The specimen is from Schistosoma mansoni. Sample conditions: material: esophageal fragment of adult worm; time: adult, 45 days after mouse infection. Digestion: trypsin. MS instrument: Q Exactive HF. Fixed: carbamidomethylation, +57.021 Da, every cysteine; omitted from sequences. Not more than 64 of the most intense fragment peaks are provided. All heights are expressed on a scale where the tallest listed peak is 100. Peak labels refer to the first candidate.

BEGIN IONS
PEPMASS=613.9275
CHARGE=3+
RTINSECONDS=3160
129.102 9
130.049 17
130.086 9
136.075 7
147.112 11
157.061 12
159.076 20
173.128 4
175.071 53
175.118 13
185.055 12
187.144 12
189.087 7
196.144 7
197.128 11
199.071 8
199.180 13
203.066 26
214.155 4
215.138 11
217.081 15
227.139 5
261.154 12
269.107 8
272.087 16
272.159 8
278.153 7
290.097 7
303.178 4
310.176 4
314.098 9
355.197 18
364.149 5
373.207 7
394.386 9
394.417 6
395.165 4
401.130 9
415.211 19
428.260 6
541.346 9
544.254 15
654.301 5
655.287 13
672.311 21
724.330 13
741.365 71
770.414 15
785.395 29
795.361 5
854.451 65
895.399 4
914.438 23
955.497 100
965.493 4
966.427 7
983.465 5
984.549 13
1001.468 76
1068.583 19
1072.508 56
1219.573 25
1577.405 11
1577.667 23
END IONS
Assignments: y1 = 147.112; y2 = 278.153; y3 = 415.211; y4 = 544.254; y5 = 672.311; y6 = 785.395; y7 = 914.438; y8 = 1001.468; y9 = 1072.508; y10 = 1219.573; b2 = 203.066; b3 = 290.097; y1-H2O = 129.102; y1-NH3 = 130.086; y5-H2O = 654.301; y5-NH3 = 655.287; y8-H2O = 983.465; b2-H2O = 185.055; b3-H2O = 272.087; a2 = 175.071; internal SEF = 364.149; internal QEH = 395.165
Sequences that fit:
- DSSDSEFASEIQEHMK, 99%
Chemical formula: C75H114N20O32S
Calculated mass: 1838.7629 Da
Precursor mass error: -1.2 ppm
Explained intensity: 42%
Bond coverage: 12 of 15
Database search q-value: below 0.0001
Precursor neutral mass: 1838.761 Da
Residues whose order the peaks leave open: D1-S2, D4-E6
Another precursor seems to contribute: SALTIQYFQR [z=2] - b2 = 159.076; y1 = 175.118; b3 = 272.159; y2 = 303.178; b4 = 373.207; y5 = 741.365; y6 = 854.451; y7 = 955.497; y8 = 1068.583